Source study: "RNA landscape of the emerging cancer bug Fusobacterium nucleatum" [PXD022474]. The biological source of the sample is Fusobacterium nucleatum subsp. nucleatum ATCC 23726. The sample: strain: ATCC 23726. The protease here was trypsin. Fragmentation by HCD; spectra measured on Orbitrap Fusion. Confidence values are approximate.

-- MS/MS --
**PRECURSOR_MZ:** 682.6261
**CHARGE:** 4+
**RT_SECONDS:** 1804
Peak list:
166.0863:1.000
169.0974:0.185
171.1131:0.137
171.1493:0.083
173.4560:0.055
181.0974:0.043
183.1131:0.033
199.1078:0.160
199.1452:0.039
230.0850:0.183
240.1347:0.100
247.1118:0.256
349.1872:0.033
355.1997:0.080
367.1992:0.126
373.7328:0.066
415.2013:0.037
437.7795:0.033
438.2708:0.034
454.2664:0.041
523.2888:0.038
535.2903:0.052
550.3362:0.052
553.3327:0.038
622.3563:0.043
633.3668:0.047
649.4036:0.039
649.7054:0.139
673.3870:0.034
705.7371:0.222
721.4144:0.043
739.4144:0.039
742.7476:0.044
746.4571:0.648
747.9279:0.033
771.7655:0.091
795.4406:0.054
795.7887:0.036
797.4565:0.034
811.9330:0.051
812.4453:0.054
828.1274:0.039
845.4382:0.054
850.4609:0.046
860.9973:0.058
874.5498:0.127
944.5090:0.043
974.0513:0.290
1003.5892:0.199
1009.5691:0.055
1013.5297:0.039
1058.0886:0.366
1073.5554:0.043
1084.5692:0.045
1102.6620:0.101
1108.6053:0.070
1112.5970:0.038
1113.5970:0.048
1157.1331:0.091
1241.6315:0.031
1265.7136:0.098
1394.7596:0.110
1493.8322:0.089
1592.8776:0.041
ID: VM[+15.9949]PAPTPAPEKVVEYVEKPVIVYR - near certain
Mods: oxidation on M2 | Monoisotopic mass: 2726.4717 Da | Cleavages seen: 18 of 23 | Neutral mass: 2726.475 Da
Peaks accounted for: PA internal = 169.10, PT-CO internal = 171.11, VV-CO internal = 171.15, PT-H2O internal = 181.10, b2-CH4SO = 183.11, PT internal = 199.11, VV internal = 199.15, b2 = 247.11, PEK internal = 355.20, PAPT internal = 367.20, y6++ = 373.73, b4 = 415.20, y7++ = 437.78, PEKV internal = 454.27, PAPEK internal = 523.29, PAPTPA internal = 535.29, y4 = 550.34, PEKVV internal = 553.33, PAPEKV internal = 622.36, y10++ = 633.37, y5 = 649.40, y16+++ = 649.71, y17+++ = 673.39, y18+++ = 705.74, y19+++ = 739.41, y6 = 746.46, y20+++ = 771.77, y21+++ = 795.44, y14++ = 861.00, y7 = 874.55, y16++ = 974.05, y8 = 1003.59, y17++ = 1009.57, y18++ = 1058.09, y9 = 1102.66, y19++ = 1108.61, y20++ = 1157.13, y10 = 1265.71, y11 = 1394.76, y12 = 1493.83, y13 = 1592.88